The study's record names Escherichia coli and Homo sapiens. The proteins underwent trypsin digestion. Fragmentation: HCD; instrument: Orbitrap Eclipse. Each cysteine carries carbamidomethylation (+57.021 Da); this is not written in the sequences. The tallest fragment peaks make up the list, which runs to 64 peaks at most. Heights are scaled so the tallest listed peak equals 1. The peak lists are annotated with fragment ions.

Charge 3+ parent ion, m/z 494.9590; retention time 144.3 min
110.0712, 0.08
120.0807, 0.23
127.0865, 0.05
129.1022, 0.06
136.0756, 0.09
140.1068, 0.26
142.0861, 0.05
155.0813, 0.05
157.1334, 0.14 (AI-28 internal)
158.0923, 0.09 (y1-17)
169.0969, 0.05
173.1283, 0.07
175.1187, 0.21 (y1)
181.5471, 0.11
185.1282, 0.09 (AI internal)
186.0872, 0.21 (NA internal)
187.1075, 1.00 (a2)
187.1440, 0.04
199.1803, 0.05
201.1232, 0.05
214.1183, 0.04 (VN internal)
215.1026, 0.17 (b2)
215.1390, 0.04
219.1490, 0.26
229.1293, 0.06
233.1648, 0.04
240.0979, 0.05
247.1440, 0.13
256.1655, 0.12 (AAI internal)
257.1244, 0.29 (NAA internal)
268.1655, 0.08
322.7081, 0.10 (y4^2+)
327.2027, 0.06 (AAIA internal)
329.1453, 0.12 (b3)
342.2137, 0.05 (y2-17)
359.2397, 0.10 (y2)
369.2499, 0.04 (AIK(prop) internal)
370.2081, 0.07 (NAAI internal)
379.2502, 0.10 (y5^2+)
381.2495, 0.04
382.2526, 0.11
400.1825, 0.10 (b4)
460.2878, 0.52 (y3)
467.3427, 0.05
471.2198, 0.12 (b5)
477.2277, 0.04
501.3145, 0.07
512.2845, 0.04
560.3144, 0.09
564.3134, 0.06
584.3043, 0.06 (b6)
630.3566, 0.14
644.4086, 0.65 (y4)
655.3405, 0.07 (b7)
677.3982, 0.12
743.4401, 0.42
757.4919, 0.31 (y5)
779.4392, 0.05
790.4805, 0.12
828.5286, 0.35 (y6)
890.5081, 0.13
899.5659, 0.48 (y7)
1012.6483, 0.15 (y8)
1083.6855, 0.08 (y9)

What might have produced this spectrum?
DVNAAIAAIK(prop)TK(prop)R (0.90)

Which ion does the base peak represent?
Assignment for m/z 187.1075: a2, i.e. the first 2 residues (DV), charge 1+, minus CO.

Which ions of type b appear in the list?
b2, b3, b4, b5, b6 and b7.

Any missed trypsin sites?
No missed cleavages.